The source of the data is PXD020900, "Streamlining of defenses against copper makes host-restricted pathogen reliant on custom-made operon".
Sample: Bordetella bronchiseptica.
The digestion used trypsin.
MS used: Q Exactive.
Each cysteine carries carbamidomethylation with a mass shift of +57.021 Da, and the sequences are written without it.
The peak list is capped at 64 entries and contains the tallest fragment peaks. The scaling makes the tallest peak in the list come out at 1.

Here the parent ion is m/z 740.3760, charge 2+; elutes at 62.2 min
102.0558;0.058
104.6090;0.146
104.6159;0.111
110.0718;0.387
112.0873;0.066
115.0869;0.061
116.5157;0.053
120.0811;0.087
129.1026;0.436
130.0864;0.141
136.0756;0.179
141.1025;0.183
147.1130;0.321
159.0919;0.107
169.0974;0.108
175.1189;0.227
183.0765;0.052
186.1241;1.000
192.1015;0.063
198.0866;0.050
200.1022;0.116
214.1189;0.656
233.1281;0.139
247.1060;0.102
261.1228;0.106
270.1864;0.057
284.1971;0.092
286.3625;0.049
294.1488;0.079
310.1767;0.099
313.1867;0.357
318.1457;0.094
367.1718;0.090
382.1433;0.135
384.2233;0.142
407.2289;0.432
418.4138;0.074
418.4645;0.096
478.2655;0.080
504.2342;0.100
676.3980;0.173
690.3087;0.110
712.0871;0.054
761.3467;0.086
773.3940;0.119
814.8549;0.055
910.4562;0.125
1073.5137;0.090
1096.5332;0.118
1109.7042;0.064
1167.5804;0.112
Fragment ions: 147.1130 (y1) | 310.1767 (y2) | 407.2289 (y3) | 478.2655 (y4) | 773.3940 (y7) | 910.4562 (y8) | 1096.5332 (y9) | 1167.5804 (y10) | 214.1189 (b2) | 313.1867 (b3) | 384.2233 (b4) | 129.1026 (y1-H2O) | 130.0864 (y1-NH3) | 186.1241 (a2) | 141.1025 (AP-CO internal) | 169.0974 (AP internal) | 233.1281 (PY-CO internal) | 261.1228 (PY internal) | 367.1718 (GTHA internal) | 110.0718 (Imm-H) | 136.0756 (Imm-Y) | 159.0919 (Imm-W)
Suggested sequence: NVVAWHGTHAPYK
Match confidence: 0.99
PTMs: none | Chemical formula: C69H98N20O17 | Precursor mass error: -3.0 ppm | Share of listed intensity explained: 68% | Cleavages seen: 9 of 12 | Protein: Homogentisate 1,2-dioxygenase (hmgA, Q7WNZ3) | Residues: 258-270 | Measured neutral mass: 1478.737 Da | Specificity: one end was not made by the enzyme | Order taken from the database: N1-V2, G7-H9